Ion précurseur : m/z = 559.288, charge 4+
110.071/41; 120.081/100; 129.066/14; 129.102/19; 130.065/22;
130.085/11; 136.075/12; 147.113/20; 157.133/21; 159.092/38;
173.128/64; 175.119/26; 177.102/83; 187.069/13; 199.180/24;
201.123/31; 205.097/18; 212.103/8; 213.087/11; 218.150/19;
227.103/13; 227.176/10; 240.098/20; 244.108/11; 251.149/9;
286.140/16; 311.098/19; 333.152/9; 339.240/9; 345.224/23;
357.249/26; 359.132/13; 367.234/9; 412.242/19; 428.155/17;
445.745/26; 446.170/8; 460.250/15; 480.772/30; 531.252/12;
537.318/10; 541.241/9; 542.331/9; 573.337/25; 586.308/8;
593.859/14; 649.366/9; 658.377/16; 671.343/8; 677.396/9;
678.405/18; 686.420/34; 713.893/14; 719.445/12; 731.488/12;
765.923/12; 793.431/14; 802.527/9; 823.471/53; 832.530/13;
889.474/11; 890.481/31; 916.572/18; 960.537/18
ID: GFQQQDSQELLHHLLDAVR (confidence 99%)
Mods: none
Molecular formula: C97H152N30O31
Matched intensity: 49%
Backbone bonds with an ion: 13 of 18
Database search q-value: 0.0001
From protein: Ubiquitin carboxyl-terminal hydrolase 45 (Usp45, Q8K387)
Location: 289-307
Taxon: Mus musculus
Observed mass: 2233.123 Da
Order taken from the database: G1-F2, Q4-D6, S7-Q8, A17-V18
Explained peaks:
immonium H 110.071
immonium F 120.081
y1+ 175.119
a2+ 177.102
internal DA 187.069
internal LL-CO 199.180
b2+ 205.097
internal LL 227.176
internal LH 251.149
internal DAV 286.140
b3+ 333.152
y3+ 345.224
y7++ 412.242
y4+ 460.250
y8++ 480.772
y9++ 537.318
y5+ 573.337
y10++ 593.859
y11-H2O++ 649.366
y11++ 658.377
y6+ 686.420
y12-NH3++ 713.893
y13++ 765.923
y7+ 823.471
y8+ 960.537

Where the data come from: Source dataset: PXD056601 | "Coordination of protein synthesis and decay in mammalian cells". The material is from Mus musculus. Protease: trypsin. Mass spectrometer Orbitrap Exploris 480, fragmentation HCD.